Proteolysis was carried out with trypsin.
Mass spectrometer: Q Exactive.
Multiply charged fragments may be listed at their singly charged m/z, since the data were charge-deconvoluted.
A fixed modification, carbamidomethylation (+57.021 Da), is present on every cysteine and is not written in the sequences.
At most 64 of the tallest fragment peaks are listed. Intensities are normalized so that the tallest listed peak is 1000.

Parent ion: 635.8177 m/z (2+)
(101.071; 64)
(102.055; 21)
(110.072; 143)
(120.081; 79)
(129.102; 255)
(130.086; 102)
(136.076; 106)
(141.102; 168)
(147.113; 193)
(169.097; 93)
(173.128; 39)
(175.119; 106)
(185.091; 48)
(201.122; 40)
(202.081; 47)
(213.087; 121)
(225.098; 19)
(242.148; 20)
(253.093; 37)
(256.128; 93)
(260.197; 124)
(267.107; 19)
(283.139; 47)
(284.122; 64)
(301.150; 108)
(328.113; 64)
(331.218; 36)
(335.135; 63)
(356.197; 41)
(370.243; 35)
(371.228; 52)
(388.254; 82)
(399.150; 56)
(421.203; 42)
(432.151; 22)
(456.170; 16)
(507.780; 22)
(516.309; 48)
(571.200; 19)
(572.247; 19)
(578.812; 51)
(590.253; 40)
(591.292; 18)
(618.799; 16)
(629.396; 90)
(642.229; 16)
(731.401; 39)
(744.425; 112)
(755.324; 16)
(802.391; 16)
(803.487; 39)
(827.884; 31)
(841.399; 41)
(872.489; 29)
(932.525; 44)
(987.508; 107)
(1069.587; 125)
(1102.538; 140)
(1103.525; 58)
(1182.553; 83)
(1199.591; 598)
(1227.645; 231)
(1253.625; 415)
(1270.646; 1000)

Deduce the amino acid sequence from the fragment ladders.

Given a precursor m/z of 635.8177 and a charge of 2+, the neutral mass equals 1269.621 Da.

Here is the y series, read from the C-terminus and starting from water plus a proton (19.018):
y1 147.113: +128.095 = K
y2 260.197: +113.084 = L/I
y3 388.254: +128.057 = Q
y4 516.309: +128.055 = Q
y5 629.396: +113.087 = L/I
y6 744.425: +115.029 = D
y7 872.489: +128.064 = Q
y8 987.508: +115.019 = D
y9 1102.538: +115.030 = D
y10 1199.591: +97.053 = P
Step from the last y ion to MH+: 71.04 = A

In the b series, reading runs from the N-terminus and begins at a proton (1.007):
b2 169.097: +168.090 = possibly A + P
b3 284.122: +115.025 = D
b4 399.150: +115.028 = D
b6 642.229: +243.079 = possibly D + Q, or E + N
b7 755.324: +113.095 = L/I

The matched sequence, APDDQDLQQLK, has a theoretical mass of 1269.620 Da. Note that the steps do not separate L from I.

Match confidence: firm
Fragment matches:
- y10, 1199.59
- y1-H2O, 129.10
- y1, 147.11
- a2, 141.10
- y9, 1102.54
- y2, 260.20
- y6, 744.43
- y8, 987.51
- y1-NH3, 130.09
- b2, 169.10
- a3, 256.13
- y5, 629.40
- y10-NH3, 1182.55
- y3, 388.25
- Imm-Q, 101.07
- b3, 284.12
- int. PDD, 328.11
- b4, 399.15
- y3-NH3, 371.23
- y4, 516.31
- y3-H2O, 370.24
- y7, 872.49
- int. PDDQD, 571.20
- y10-H2O++, 591.29
- b6, 642.23
- int. PDDQ, 456.17
- b7, 755.32